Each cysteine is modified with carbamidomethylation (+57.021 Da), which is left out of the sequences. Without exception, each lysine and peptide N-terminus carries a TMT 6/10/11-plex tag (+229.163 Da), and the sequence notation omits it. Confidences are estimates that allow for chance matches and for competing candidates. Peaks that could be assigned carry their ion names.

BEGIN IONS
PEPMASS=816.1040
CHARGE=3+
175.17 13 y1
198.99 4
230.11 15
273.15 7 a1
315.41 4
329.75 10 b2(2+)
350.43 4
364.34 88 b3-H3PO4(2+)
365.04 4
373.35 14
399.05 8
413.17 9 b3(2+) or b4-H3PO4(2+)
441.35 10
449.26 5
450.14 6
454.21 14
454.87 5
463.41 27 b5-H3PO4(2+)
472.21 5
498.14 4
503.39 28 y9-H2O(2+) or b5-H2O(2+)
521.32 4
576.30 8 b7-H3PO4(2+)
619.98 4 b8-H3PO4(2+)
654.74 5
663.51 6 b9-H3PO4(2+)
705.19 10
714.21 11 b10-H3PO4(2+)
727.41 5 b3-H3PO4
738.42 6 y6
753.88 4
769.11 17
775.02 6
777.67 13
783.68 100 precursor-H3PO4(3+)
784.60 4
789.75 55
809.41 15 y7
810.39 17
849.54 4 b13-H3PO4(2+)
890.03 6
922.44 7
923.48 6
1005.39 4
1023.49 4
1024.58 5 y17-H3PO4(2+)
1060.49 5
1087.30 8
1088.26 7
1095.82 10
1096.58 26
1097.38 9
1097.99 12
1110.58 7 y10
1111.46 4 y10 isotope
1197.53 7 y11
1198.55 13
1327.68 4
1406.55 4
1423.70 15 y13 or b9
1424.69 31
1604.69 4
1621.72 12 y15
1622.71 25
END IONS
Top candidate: AKS[Phospho]PTPESSTIASYVTLR (confidence 90%); else AKSPT[Phospho]PESSTIASYVTLR (confidence 5%)
Formula: C99[13C]8H179N24[15N]2O36P | Organism: Homo sapiens | Observed mass: 2445.290 Da | Stretches of unproven order: A1-K2, P4-E7, S9-I11, S13-L17

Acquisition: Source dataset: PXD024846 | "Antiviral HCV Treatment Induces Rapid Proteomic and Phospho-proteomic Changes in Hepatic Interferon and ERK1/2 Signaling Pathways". The sample comes from Homo sapiens. Experimental condition: material: liver biopsy; clinical group: chronic hepatitis C virus infection; treatment: before and after direct-acting antiviral therapy mixed in TMT plex. Acquired on Orbitrap Fusion. Expect fragment mass errors of up to 0.5 m/z.